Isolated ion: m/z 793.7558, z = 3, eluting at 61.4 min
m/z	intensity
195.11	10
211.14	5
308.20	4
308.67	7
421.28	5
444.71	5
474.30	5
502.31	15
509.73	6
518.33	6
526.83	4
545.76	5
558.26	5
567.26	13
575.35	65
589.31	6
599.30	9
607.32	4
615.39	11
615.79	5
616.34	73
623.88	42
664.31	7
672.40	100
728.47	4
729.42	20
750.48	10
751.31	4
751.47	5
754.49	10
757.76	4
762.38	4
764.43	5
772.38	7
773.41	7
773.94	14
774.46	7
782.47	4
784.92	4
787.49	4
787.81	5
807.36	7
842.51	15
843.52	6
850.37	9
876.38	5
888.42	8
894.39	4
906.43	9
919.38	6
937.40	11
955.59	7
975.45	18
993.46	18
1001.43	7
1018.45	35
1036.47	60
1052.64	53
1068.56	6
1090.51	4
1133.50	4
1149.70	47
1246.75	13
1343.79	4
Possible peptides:
- (carb)-SPSDPSHVSVPPPPLLLPAATTR | confident
PTMs: carbamylation on the N-terminus | Elemental formula: C106H171N29O33 | Precursor error: -5.8 ppm | Explained intensity: 74% | Cleavages seen: 10 of 22 | Organism: Homo sapiens | Neutral mass: 2378.246 Da
Annotated peaks: 195.11 int(PP) | 211.14 int(PL) | 308.20 int(PPL) | 308.67 y6^2+ | 421.28 int(PPLL) | 502.31 int(PPPPL) | 509.73 b10-H2O^2+ | 518.33 int(PPPLL) | 526.83 y10^2+ | 558.26 b11-H2O^2+ | 567.26 b11^2+ | 575.35 y11^2+ | 607.32 int(PSHVSV) | 615.39 int(PPPPLL) | 615.79 b12^2+ | 616.34 y6 | 623.88 y12^2+ | 664.31 b13^2+ | 672.40 y13^2+ | 729.42 y7 | 842.51 y8 | 850.37 b8 | 919.38 b9-H2O | 937.40 b9 | 955.59 y9 | 1018.45 b10-H2O | 1036.47 b10 | 1052.64 y10 | 1149.70 y11 | 1246.75 y12

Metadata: Biological source: Homo sapiens. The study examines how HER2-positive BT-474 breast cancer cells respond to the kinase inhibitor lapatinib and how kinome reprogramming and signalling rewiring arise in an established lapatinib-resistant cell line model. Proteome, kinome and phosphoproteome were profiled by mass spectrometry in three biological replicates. Sample details: strain: BT-474; material: cultured breast cancer cells; extract: full proteome, hydrophilic strong anion exchange fractionation; fraction: 3. The proteins underwent trypsin digestion. Fragmentation type: HCD.